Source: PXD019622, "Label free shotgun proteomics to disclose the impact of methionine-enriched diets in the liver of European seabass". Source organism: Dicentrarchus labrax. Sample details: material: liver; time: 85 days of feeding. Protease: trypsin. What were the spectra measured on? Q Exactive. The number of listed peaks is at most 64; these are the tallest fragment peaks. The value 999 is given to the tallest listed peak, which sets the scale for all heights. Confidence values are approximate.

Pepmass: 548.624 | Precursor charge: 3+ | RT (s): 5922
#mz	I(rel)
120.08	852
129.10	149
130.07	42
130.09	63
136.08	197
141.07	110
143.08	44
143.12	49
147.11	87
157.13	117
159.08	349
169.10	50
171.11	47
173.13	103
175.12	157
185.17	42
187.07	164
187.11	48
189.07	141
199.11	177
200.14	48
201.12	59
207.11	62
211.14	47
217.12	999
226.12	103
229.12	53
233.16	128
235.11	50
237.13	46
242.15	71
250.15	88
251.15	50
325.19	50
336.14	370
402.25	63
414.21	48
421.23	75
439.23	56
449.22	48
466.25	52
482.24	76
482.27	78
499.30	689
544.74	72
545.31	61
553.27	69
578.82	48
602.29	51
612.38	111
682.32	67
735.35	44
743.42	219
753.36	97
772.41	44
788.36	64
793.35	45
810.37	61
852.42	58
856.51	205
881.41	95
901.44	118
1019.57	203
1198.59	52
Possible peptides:
1) DATSIHYLMLPQVR - secure
Mods: none | Molecular formula: C73H118N20O21S | Calculated monoisotopic mass: 1642.8501 Da | Cleavages seen: 9 of 13 | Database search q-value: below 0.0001 | Precursor neutral mass: 1642.850 Da
Assigned peaks: 175.12 = y1+, 402.25 = y3+, 499.30 = y4+, 250.15 = y4++, 612.38 = y5+, 743.42 = y6+, 856.51 = y7+, 1019.57 = y8+, 578.82 = y9++, 187.07 = b2+, 788.36 = b7+, 901.44 = b8+, 482.27 = y4-NH3+, 159.08 = a2+, 325.19 = int. PQV, 414.21 = int. IHY, 439.23 = int. TSIH, 136.08 = immonium Y